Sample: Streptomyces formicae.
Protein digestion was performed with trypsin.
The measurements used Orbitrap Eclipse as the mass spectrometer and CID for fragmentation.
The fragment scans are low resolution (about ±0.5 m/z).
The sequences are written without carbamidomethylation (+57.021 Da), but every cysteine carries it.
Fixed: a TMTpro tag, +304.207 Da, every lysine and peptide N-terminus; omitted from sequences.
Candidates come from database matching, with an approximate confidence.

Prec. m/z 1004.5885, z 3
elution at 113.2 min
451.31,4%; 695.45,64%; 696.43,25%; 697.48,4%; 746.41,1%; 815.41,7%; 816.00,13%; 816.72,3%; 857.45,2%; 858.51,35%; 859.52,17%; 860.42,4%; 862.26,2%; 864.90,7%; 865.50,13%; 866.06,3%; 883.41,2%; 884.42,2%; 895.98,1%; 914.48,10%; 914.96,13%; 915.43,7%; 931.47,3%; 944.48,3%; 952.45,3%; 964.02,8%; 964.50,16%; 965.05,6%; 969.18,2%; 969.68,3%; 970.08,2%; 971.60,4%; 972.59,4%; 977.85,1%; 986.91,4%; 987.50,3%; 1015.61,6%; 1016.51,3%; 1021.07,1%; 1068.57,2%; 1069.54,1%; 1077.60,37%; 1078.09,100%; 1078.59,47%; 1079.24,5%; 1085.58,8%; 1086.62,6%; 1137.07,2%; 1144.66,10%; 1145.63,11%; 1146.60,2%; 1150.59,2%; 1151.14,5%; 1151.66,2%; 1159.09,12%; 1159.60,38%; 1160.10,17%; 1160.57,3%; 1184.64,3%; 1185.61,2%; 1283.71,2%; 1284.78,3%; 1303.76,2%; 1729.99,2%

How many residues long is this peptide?
21 residues in total.

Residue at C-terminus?
Residue: lysine (K).

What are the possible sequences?
QLAELGVEPFQLVVVNLYPFK
Est. probability: 99%
Lower-ranked matches: n/a

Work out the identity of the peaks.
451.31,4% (y1); 695.45,64% (y3); 696.43,25% (y3 iso1); 697.48,4% (n/a); 746.41,1% (b4); 815.41,7% (b12++); 816.00,13% (n/a); 816.72,3% (n/a); 857.45,2% (n/a); 858.51,35% (y4); 859.52,17% (n/a); 860.42,4% (n/a); 862.26,2% (n/a); 864.90,7% (b13++); 865.50,13% (n/a); 866.06,3% (n/a); 883.41,2% (n/a); 884.42,2% (n/a); 895.98,1% (n/a); 914.48,10% (n/a); 914.96,13% (b14++); 915.43,7% (n/a); 931.47,3% (n/a); 944.48,3% (n/a); 952.45,3% (n/a); 964.02,8% (n/a); 964.50,16% (b15++); 965.05,6% (n/a); 969.18,2% (n/a); 969.68,3% (n/a); 970.08,2% (n/a); 971.60,4% (y5); 972.59,4% (n/a); 977.85,1% (n/a); 986.91,4% (n/a); 987.50,3% (n/a); 1015.61,6% (b7); 1016.51,3% (b7 iso1); 1021.07,1% (n/a); 1068.57,2% (n/a); 1069.54,1% (n/a); 1077.60,37% (n/a); 1078.09,100% (b17++); 1078.59,47% (n/a); 1079.24,5% (n/a); 1085.58,8% (y6); 1086.62,6% (y6 iso1); 1137.07,2% (n/a); 1144.66,10% (b8); 1145.63,11% (n/a); 1146.60,2% (n/a); 1150.59,2% (n/a); 1151.14,5% (n/a); 1151.66,2% (n/a); 1159.09,12% (n/a); 1159.60,38% (b18++); 1160.10,17% (n/a); 1160.57,3% (n/a); 1184.64,3% (y7); 1185.61,2% (y7 iso1); 1283.71,2% (y8); 1284.78,3% (n/a); 1303.76,2% (n/a); 1729.99,2% (n/a)